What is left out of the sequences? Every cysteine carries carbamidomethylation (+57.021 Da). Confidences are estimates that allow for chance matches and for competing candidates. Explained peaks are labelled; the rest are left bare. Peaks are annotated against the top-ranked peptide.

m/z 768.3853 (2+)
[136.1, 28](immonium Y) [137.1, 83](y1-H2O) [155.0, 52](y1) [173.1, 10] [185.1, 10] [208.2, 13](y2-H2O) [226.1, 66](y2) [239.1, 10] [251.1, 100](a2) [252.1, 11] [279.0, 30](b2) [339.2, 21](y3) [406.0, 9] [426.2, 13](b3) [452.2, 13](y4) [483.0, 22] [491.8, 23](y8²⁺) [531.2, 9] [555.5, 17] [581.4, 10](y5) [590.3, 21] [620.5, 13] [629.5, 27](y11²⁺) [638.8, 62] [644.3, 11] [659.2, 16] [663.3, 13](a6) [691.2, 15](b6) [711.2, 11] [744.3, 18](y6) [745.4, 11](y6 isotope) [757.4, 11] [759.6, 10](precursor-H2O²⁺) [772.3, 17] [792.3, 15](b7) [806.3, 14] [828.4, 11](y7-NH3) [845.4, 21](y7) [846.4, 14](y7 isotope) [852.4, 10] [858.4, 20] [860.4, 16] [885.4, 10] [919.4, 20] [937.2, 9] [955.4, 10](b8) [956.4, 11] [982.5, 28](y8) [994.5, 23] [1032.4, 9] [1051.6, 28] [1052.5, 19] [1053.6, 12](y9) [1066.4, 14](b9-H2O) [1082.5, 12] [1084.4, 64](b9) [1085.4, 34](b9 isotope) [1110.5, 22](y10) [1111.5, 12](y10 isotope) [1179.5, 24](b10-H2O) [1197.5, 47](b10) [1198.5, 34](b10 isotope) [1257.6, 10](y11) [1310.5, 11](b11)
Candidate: DYFGAHTYELLAK(+8.01) [0.99]
Formula: C66[13C]6H102N14[15N]2O21 | Precursor error: +0.8 ppm | Share of listed intensity explained: 67% | Species: Homo sapiens | Order taken from the database: D1-Y2

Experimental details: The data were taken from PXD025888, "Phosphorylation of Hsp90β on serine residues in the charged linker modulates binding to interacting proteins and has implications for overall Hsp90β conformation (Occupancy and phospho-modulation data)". Sample from Homo sapiens. Instrument used: Orbitrap Fusion. Fragment tolerance: 0.5 m/z.